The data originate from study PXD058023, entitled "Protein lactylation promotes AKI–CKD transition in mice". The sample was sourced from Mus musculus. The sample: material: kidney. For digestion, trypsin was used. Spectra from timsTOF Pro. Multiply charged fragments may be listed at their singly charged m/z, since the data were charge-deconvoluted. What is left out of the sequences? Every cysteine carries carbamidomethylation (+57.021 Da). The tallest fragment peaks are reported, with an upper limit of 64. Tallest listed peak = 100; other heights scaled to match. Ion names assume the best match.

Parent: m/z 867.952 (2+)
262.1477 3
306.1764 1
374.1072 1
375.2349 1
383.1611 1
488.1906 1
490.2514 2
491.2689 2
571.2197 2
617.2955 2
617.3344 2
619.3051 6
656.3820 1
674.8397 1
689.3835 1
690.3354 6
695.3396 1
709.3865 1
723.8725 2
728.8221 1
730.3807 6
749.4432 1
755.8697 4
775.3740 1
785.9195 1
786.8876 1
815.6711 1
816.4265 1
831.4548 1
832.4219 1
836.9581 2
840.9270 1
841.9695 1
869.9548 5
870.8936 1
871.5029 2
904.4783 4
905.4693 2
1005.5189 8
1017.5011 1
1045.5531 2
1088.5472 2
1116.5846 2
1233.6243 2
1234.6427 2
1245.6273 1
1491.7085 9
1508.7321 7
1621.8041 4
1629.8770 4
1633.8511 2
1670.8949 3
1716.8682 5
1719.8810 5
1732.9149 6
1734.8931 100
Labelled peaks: y2 at 262.1477; y3 at 375.2349; y5 at 619.3051; y6 at 690.3354; y7 at 904.4783; y8 at 1005.5189; y10 at 1233.6243; y12 at 1508.7321; y13 at 1621.8041; b5 at 617.2955; b6 at 730.3807; b8 at 1045.5531; b9 at 1116.5846; b10 at 1245.6273; y12-17 at 1491.7085; precursor at 1734.8931
Sequence: LLQM[Oxidation]DLTK[hydroxyisobutyryl]AEDISR - 90%
Elemental formula: C73H127N19O27S; Calculated mass: 1733.8870 Da; Backbone bonds with an ion: 11 of 13; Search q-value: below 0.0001; Organism: Mus musculus